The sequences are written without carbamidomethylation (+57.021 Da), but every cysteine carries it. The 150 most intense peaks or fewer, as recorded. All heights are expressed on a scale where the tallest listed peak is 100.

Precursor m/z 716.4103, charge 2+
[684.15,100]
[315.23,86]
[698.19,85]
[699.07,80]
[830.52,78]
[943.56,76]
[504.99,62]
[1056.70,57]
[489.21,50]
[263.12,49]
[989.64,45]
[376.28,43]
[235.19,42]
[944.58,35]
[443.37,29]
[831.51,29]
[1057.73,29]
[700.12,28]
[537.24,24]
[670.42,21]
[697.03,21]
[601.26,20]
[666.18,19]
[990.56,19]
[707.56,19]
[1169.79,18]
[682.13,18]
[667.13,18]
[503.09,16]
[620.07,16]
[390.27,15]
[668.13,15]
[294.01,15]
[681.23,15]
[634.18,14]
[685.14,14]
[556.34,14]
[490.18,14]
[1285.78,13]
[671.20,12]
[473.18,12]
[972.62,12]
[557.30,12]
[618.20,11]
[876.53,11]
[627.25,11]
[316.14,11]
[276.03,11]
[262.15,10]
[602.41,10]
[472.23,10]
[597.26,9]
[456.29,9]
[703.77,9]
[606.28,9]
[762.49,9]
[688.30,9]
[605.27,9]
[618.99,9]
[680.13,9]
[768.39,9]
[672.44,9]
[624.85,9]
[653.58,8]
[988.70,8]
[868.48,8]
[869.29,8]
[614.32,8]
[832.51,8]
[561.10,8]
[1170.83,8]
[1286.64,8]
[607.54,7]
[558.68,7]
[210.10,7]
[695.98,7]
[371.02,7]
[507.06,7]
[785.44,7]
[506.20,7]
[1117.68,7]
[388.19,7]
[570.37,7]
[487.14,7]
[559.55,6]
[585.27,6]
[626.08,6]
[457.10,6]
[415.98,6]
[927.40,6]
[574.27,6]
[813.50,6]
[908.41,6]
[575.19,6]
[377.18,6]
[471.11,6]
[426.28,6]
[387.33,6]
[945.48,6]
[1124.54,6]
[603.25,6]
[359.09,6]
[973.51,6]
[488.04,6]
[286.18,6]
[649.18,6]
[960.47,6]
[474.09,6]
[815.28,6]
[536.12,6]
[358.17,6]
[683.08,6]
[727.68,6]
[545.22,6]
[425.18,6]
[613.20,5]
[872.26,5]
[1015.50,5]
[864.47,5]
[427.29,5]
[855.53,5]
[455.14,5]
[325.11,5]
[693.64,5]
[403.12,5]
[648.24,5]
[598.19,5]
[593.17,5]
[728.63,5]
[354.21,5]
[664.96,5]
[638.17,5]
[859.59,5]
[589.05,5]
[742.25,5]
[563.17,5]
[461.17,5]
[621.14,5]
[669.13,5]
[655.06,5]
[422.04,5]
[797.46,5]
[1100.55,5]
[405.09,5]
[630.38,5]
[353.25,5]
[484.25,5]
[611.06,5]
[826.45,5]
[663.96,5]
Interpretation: M(+31.99)VILLCNLKPAK
Chance of being right: 0.85
Runners-up: another sequence or form, probability 0.15
Mods: dioxidation on M1
Formula: C63H114N16O17S2
Calculated monoisotopic mass: 1430.7989 Da
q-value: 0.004
Protein match: Aminoacyl tRNA synthase complex-interacting multifunctional protein 1 (AIMP1, Q12904)
Taxon: Homo sapiens
Measured neutral mass: 1430.806 Da
Stretches of unproven order: M1-V2, P10-A11
Marked peaks: 315.23: y3, 443.37: y4, 556.34: y5, 670.42: y6, 830.52: y7, 943.56: y8, 1056.70: y9, 1169.79: y10, 263.12: b2, 376.28: b3, 489.21: b4, 602.41: b5, 762.49: b6, 876.53: b7, 989.64: b8, 1117.68: b9, 1285.78: b11, 426.28: y4-NH3, 813.50: y7-NH3, 358.17: b3-H2O, 972.62: b8-NH3, 235.19: a2, 707.56: parent-H2O(2+), 377.18: b3 iso1, 490.18: b4 iso1, 831.51: y7 iso1, 944.58: y8 iso1, 973.51: b8-NH3 iso1, 990.56: b8 iso1, 1057.73: y9 iso1, 1170.83: y10 iso1, 1286.64: b11 iso1

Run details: The material is from Homo sapiens. Sample details: strain: HEK293T; material: cells; extract: anti-Flag affinity purification eluate, in-gel tryptic digest. Peptides were generated by digestion with trypsin. Tandem mass spectra were obtained on Orbitrap Fusion Lumos by means of CID fragmentation. Expect fragment mass errors of up to 0.5 m/z.